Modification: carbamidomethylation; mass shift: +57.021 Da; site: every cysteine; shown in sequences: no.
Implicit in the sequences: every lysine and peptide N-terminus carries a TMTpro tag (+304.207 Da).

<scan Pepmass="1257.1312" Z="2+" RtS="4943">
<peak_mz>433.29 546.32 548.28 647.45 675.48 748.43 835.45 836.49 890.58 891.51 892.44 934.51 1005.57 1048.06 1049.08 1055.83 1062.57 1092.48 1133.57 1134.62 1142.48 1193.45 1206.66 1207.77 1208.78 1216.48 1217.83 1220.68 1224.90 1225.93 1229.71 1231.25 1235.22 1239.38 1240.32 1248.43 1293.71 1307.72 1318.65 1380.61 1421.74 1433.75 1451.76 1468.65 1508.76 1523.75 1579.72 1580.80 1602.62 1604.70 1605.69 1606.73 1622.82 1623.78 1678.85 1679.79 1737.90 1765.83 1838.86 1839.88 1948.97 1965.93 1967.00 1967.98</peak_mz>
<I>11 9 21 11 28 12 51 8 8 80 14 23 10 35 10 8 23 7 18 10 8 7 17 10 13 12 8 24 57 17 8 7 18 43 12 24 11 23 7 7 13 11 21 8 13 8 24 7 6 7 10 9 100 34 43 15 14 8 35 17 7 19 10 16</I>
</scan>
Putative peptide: GALETDNSNSSAQVSTVGQTSR
Estimated confidence: 99%
Formula: C94[13C]7H170N30[15N]2O42
Mass error: +6.1 ppm
Cleavages seen: 15 of 21
Protein match: Trinucleotide repeat-containing gene 6B protein (TNRC6B, Q9UPQ9)
Residues: 323-344
Labelled peaks: b2 (433.29); b3 (546.32); y5 (548.28); y6 or a4 (647.45); b4 (675.48); y7 (748.43); y8 (835.45); y8 M+1 (836.49); b6 (891.51); b6 M+1 (892.44); y9 (934.51); b7 (1005.57); y10 (1062.57); b8 (1092.48); y11 (1133.57); y11 M+1 (1134.62); b9 (1206.66); b9 M+1 (1207.77); y12 (1220.68); parent-H2O²⁺ (1248.43); b10 (1293.71); y13 (1307.72); b11 (1380.61); y14 (1421.74); b12-H2O (1433.75); b12 (1451.76); y15 (1508.76); b13 (1579.72); b13 M+1 (1580.80); y16-H2O (1604.70); y16-NH3 (1605.69); y16-NH3 M+1 (1606.73); y16 (1622.82); y16 M+1 (1623.78); b14 (1678.85); b14 M+1 (1679.79); y17 (1737.90); b15 (1765.83); y18 (1838.86); y18 M+1 (1839.88); b17-NH3 (1948.97); b17 (1965.93); b17 M+1 (1967.00); y19 (1967.98)

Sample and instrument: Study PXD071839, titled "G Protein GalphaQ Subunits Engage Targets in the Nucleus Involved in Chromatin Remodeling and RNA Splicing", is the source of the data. Sample species: Homo sapiens. Proximity labeling screen to identify signaling partners of the G protein alpha subunit Galphaq in HEK293A cells using TurboID fused to wild-type or constitutively active (Q209L) Galphaq, with a plasma membrane-targeted TurboID-CaaX as a non-specific control, each in triplicate. Biotinylated proteins were captured by streptavidin and quantified by TMT10plex multiplexed LC-MS/MS. Experimental condition: strain: HEK293A; material: cells; extract: streptavidin pulldown of biotinylated proteins; multiplexed conditions: Galphaq(Q209L)-TurboID, Galphaq(wild type)-TurboID, TurboID-CaaX control. Digestion enzyme: trypsin. Instrument and fragmentation method: Orbitrap Fusion, CID. Fragments were measured at unit resolution, so match them within 0.5 m/z.